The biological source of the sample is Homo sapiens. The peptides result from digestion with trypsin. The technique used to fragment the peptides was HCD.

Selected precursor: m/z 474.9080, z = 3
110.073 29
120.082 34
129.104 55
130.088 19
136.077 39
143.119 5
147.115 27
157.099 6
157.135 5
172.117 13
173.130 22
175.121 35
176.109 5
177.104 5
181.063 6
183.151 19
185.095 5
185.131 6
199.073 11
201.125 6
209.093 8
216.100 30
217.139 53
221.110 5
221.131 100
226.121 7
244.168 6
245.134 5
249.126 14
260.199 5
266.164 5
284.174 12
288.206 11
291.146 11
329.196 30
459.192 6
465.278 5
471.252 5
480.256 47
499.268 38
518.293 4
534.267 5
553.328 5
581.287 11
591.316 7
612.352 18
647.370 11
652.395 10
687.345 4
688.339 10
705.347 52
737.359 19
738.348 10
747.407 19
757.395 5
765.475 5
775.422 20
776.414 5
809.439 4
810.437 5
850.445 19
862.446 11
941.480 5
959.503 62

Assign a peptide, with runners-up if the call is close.
  TFSQPSYLSQHK: 99%

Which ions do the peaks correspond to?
{"110.073": "imm H", "120.082": "imm F", "129.104": "y1-H2O", "130.088": "y1-NH3", "136.077": "imm Y", "147.115": "y1", "157.099": "int(PS-CO)", "173.130": "int(LS-CO)", "185.095": "int(PS)", "201.125": "int(LS)", "216.100": "int(SQ)", "221.131": "a2", "226.121": "int(QP)", "249.126": "b2", "266.164": "y2-H2O", "284.174": "y2", "471.252": "y8-H2O^2", "480.256": "y8^2", "499.268": "y4", "612.352": "y5", "775.422": "y6", "862.446": "y7", "959.503": "y8"}

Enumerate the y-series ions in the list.
y1, y2, y4, y5, y6, y7 and y8.

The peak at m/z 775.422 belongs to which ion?
The ion at m/z 775.422 is y6, corresponding to the last 6 residues (YLSQHK), charge 1+.

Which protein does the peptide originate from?
Zinc finger protein 624 (ZNF624, Q9P2J8), residues 312 to 323.

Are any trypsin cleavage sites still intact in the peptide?
The peptide contains none.